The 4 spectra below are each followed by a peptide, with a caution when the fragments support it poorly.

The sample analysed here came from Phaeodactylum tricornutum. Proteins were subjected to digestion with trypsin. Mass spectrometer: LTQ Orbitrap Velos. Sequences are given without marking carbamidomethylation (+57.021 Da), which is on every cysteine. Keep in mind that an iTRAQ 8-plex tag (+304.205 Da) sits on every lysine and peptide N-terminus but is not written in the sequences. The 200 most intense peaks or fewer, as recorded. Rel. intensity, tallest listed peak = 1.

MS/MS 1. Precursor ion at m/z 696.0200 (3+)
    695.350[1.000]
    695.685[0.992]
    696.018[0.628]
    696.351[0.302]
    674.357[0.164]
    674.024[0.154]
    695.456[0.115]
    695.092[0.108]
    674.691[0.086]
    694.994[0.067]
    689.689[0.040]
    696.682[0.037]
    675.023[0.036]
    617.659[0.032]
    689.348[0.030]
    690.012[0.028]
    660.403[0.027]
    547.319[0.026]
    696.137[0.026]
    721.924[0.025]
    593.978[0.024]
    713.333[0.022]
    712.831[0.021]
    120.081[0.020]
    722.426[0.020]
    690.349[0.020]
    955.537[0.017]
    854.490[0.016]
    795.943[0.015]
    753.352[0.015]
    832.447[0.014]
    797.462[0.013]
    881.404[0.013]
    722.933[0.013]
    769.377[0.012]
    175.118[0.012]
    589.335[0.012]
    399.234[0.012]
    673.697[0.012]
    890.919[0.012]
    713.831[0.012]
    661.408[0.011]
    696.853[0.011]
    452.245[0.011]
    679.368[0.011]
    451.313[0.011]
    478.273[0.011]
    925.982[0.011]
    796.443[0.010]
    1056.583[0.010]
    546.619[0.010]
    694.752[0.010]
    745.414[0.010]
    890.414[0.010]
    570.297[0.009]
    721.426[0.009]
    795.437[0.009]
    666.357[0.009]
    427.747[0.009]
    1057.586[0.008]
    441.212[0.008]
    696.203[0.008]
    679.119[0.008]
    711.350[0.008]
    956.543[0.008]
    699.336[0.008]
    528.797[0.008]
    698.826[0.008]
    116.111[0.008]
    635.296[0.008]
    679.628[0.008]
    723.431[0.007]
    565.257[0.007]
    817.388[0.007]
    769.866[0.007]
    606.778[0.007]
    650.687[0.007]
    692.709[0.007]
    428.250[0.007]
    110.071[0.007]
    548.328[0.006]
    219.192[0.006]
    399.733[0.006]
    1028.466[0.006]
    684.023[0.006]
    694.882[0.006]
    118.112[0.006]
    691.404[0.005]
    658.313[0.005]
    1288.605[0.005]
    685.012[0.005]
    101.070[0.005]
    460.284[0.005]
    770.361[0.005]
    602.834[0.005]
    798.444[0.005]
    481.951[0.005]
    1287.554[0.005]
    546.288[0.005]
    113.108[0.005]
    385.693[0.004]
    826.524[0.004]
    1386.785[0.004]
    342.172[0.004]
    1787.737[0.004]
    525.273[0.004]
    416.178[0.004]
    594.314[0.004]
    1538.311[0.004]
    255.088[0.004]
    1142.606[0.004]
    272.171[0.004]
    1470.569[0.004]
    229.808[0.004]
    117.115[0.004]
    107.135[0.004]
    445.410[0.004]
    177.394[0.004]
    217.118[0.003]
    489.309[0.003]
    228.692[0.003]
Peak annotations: precursor+++ 695.350, precursor+++ isotope 695.685, precursor+++ 2nd isotope 696.018, precursor+++ 3rd isotope 696.351, precursor-CH4SO+++ isotope 674.357, precursor-CH4SO+++ 674.024, precursor-CH4SO+++ 2nd isotope 674.691, precursor-CH4SO+++ 3rd isotope 675.023, precursor-H2O+++ 689.348, y6 660.403, y5 547.319, b9++ isotope 713.333, b9++ 712.831, y9 955.537, y8 854.490, b3 753.352, y7 797.462, b4 881.404, b10++ 769.377, y1 175.118, y7++ 399.234, b13-NH3++ isotope 890.919, b9++ 2nd isotope 713.831, y6 isotope 661.408, b1 452.245, y9++ 478.273, y10 1056.583, b13-NH3++ 890.414, y12++ 666.357, y8++ 427.747, y10 isotope 1057.586, y9 isotope 956.543, y10++ 528.797, tag reporter 116.111, y8++ isotope 428.250, immonium H 110.071, y7++ isotope 399.733, b5 1028.466, tag reporter 118.112, immonium Q 101.070, y4 460.284, tag reporter 113.108, tag reporter 117.115
Assignment: M(+15.99)WDQFTTGHLSTALR selected as M+2
Est. probability: 0.98
Protein's organism: Phaeodactylum tricornutum
Neutral mass: 2085.038 Da (M+2 peak)

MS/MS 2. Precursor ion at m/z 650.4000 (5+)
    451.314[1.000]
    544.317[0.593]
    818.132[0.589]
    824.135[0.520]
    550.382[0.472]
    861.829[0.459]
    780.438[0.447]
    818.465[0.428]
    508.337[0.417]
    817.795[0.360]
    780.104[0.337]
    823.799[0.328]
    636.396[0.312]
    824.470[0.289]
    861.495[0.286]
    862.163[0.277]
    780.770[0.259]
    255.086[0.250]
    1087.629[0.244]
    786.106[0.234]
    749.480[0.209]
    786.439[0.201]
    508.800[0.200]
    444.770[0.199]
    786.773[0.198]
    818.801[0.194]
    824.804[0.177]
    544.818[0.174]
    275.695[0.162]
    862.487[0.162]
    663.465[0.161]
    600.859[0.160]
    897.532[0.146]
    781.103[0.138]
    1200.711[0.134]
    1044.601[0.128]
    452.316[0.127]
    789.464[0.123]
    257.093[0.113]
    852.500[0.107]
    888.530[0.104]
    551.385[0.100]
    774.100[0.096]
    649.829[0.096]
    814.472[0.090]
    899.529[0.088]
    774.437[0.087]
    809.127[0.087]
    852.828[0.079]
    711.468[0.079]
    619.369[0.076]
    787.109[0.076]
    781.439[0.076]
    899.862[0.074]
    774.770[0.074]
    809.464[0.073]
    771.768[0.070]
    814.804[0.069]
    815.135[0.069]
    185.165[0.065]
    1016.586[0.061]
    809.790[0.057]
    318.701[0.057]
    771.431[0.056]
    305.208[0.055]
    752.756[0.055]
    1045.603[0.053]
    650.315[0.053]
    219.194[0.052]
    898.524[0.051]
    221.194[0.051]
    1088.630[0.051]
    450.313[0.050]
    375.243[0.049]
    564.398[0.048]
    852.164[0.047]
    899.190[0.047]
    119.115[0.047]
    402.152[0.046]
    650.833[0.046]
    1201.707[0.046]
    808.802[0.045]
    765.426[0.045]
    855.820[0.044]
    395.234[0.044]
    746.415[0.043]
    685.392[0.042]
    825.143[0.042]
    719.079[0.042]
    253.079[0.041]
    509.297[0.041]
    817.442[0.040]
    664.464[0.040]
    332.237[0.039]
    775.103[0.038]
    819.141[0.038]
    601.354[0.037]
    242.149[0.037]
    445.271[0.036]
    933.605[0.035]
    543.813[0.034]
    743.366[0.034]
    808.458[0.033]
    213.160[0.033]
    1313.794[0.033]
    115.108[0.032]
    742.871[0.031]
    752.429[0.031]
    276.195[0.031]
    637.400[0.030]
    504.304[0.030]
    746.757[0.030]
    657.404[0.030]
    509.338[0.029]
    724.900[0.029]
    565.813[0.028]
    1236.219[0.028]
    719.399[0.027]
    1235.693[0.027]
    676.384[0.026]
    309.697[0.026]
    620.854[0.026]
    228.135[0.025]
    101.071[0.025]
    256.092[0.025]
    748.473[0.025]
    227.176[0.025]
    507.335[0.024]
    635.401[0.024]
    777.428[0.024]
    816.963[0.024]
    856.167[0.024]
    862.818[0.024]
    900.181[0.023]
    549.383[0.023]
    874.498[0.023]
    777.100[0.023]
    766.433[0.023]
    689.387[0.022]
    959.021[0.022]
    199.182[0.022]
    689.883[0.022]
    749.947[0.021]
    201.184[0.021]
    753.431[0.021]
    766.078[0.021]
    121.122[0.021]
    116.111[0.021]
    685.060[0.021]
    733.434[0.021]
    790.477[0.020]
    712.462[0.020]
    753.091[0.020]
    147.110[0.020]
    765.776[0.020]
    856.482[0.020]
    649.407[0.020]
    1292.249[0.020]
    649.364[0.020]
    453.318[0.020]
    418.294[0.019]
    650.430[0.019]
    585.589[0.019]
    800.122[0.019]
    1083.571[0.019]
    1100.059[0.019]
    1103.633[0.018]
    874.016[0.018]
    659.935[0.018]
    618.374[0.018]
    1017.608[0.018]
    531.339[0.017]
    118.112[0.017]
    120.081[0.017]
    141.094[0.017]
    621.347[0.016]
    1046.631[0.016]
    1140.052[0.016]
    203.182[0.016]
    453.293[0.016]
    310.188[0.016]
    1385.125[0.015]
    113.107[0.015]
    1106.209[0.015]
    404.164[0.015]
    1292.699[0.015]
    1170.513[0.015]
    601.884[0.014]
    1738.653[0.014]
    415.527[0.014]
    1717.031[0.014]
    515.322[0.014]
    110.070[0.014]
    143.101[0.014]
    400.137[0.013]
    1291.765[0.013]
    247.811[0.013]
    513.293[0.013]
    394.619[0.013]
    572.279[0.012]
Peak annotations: -
Assignment: no peptide assigned
Neutral mass: 3246.964 Da

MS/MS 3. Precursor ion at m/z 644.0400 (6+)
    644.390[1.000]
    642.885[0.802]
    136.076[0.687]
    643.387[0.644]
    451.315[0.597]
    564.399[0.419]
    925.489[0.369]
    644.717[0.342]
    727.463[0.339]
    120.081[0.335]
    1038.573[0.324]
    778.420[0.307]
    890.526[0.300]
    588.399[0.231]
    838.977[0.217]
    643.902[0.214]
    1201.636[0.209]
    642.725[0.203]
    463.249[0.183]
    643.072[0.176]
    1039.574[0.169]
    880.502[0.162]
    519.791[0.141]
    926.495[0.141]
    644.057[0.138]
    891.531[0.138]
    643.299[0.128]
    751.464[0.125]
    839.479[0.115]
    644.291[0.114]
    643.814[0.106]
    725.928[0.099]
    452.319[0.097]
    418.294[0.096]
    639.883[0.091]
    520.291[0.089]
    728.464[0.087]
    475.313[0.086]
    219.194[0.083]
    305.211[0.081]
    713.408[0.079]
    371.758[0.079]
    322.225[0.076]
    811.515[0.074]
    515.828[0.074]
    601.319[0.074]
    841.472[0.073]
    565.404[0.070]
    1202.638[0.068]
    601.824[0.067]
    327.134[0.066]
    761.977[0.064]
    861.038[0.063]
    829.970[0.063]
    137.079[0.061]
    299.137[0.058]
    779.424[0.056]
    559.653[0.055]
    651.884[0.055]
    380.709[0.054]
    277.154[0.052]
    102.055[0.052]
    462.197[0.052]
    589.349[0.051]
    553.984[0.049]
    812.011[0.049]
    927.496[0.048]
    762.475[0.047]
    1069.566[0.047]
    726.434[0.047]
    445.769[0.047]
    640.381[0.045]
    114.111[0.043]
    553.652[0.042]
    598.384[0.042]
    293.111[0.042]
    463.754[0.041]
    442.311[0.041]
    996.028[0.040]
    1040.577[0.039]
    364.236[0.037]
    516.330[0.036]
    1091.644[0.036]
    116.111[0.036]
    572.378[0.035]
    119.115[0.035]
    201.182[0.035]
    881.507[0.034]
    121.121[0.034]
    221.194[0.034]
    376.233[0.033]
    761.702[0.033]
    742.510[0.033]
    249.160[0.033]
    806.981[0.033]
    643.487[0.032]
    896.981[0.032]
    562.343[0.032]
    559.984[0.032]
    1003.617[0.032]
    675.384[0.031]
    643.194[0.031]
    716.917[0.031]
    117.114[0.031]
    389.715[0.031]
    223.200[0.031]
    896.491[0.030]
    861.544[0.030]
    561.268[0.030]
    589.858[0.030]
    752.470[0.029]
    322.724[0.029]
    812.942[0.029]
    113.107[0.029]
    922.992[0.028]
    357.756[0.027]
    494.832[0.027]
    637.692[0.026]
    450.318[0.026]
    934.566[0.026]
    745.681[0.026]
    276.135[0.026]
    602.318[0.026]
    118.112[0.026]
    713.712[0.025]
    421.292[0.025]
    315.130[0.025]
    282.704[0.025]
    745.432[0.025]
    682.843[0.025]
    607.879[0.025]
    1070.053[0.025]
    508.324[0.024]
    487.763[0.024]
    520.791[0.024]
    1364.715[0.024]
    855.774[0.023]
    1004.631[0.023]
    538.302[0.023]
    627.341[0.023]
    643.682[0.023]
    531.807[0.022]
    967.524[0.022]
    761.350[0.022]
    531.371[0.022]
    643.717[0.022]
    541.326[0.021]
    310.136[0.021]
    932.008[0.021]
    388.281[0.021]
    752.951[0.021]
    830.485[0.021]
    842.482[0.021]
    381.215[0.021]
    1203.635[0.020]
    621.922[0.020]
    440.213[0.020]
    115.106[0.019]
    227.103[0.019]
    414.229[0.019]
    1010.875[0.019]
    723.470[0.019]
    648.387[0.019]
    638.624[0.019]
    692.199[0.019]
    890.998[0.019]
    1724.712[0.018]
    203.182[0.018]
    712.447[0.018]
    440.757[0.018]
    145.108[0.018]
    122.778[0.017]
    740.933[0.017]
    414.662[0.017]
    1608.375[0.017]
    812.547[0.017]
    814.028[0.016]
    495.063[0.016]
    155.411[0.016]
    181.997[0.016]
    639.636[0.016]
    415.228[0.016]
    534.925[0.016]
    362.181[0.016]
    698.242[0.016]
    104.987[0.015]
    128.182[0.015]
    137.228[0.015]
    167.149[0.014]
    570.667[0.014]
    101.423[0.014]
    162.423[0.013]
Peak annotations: immonium Y 136.076, y1 451.315, b3 588.399, y9++ 838.977, b5 880.502, b4 751.464, y9++ isotope 839.479, y7++ 725.928, y1 isotope 452.319, b1 418.294, y5++ 639.883, b2 475.313, intact tag 305.211, b9++ 811.515, y3++ 515.828, b8++ 761.977, b10++ 861.038, y9-H2O++ 829.970, immonium Y isotope 137.079, y9+++ 559.653, immonium E 102.055, b9++ isotope 812.011, b8++ isotope 762.475, y14++ 1069.566, y7++ isotope 726.434, y5++ isotope 640.381, tag reporter 114.111, y2++ 442.311, y13++ 996.028, y3++ isotope 516.330, b15++ 1091.644, tag reporter 116.111, tag reporter 119.115, b5 isotope 881.507, tag reporter 121.121, internal-PIKV 742.510, y9-CH4SO++ 806.981, y9+++ isotope 559.984, y7-H2O++ 716.917, tag reporter 117.114, y10++ 896.491, b10++ isotope 861.544, b4 isotope 752.470, tag reporter 113.107, y11-H2O++ 922.992, b11++ 934.566, internal-FGA 276.135, tag reporter 118.112, internal-GAAD 315.130, y12++ 967.524, y11++ 932.008, tag reporter 115.106, a4 723.470
Assignment: LGLYEPIKVVFGAADPETATFM(+15.99)KK selected as M+1
Est. probability: 0.99
Protein's organism: Phaeodactylum tricornutum
Neutral mass: 3858.196 Da (M+1 peak)

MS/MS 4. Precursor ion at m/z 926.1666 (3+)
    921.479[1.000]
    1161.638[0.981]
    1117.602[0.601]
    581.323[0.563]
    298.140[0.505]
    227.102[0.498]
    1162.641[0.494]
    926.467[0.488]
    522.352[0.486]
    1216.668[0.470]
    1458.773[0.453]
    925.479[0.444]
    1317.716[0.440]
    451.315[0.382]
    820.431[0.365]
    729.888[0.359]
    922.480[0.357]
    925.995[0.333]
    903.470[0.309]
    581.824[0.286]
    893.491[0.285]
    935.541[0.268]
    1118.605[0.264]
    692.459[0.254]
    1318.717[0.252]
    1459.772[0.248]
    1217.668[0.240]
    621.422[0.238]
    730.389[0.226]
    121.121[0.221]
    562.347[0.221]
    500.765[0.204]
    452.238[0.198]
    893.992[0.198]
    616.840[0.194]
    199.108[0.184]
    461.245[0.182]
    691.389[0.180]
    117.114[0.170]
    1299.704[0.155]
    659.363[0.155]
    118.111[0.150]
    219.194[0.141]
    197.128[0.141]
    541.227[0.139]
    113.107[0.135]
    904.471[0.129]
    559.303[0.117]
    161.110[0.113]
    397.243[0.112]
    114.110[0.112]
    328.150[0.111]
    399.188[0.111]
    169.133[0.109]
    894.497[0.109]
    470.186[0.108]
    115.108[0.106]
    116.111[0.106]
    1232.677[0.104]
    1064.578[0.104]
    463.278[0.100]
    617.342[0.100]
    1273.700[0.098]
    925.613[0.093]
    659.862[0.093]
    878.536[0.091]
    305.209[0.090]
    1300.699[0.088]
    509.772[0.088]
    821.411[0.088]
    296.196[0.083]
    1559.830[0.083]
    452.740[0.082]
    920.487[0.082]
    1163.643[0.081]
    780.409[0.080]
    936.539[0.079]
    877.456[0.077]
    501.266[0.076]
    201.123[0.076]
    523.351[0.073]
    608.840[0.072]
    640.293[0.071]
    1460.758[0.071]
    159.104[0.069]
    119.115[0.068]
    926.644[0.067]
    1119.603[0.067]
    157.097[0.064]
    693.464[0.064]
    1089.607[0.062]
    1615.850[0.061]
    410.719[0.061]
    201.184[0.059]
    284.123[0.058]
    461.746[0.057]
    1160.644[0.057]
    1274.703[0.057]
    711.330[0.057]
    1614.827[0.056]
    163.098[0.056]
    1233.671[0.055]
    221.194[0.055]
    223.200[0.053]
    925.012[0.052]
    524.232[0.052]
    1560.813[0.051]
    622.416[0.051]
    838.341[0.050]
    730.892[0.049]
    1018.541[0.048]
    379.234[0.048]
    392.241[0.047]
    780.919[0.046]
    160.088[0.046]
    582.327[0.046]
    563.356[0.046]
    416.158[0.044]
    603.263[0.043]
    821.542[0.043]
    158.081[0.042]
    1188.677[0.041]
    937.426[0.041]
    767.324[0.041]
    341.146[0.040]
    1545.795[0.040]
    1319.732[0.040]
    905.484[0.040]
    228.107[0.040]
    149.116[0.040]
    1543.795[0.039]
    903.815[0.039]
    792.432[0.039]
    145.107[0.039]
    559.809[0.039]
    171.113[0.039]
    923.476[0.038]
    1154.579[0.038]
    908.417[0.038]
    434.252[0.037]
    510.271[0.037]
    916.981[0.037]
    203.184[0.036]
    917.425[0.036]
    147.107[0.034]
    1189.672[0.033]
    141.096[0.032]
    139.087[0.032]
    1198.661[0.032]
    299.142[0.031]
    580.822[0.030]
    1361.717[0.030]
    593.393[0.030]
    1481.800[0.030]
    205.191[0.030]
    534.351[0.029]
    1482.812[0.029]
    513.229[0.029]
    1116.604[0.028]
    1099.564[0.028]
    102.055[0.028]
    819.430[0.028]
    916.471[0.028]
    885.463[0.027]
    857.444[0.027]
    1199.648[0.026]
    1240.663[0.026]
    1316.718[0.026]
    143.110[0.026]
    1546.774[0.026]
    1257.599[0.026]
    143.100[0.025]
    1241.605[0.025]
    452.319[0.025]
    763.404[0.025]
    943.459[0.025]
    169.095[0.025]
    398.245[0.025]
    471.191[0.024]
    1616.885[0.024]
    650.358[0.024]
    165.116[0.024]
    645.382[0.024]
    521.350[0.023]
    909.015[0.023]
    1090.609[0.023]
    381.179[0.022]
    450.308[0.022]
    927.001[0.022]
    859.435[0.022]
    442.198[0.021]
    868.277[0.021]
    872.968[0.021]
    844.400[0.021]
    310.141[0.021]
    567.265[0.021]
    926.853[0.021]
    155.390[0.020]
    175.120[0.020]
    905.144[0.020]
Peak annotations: b6 921.479, y9 1161.638, b8 1117.602, y9++ 581.323, internal-PEA 298.140, internal-PE 227.102, y9 isotope 1162.641, y2 522.352, b9 1216.668, y12 1458.773, b10 1317.716, y1 451.315, b5 820.431, y12++ 729.888, b6 isotope 922.480, b6-H2O 903.470, y9++ isotope 581.824, y7 935.541, b8 isotope 1118.605, y4 692.459, b10 isotope 1318.717, y12 isotope 1459.772, b9 isotope 1217.668, y3 621.422, y12++ isotope 730.389, tag reporter 121.121, b3 562.347, y10++ 616.840, internal-TP 199.108, b4 691.389, tag reporter 117.114, b10-H2O 1299.704, tag reporter 118.111, internal-PV 197.128, internal-PEGGEA 541.227, tag reporter 113.107, b6-H2O isotope 904.471, internal-TPVV 397.243, tag reporter 114.110, internal-ETP 328.150, internal-TPEA 399.188, internal-PV-CO 169.133, internal-PEGGE 470.186, tag reporter 115.108, tag reporter 116.111, y10 1232.677, y8 1064.578, b2 463.278, y10++ isotope 617.342, intact tag 305.209, b10-H2O isotope 1300.699, internal-PVV 296.196, y13 1559.830, y9 2nd isotope 1163.643, y13++ 780.409, y7 isotope 936.539, internal-VT 201.123, y2 isotope 523.351, tag reporter 119.115, b8 2nd isotope 1119.603, y4 isotope 693.464, a8 1089.607, internal-PEG 284.123, b13 1614.827, y10 isotope 1233.671, internal-PEAPE 524.232, y12++ 2nd isotope 730.892, b7 1018.541, b1 392.241, y9++ 2nd isotope 582.327, a9 1188.677, internal-PEGG 341.146, internal-PE isotope 228.107, b12 1543.795, a5 792.432, internal-AV 171.113, b6 2nd isotope 923.476, a9 isotope 1189.672, b9-H2O 1198.661, internal-PEA isotope 299.142, y11 1361.717, a3 534.351, immonium E 102.055, y1 isotope 452.319, internal-AP 169.095, internal-TPVV isotope 398.245, internal-PEGGE isotope 471.191, a8 isotope 1090.609, internal-ETP-H2O 310.141
Assignment: SAVEETPVVTPEAPEGGEAVAK selected as M+1
Est. probability: 0.99
Protein's organism: Phaeodactylum tricornutum
Neutral mass: 2775.478 Da (M+1 peak)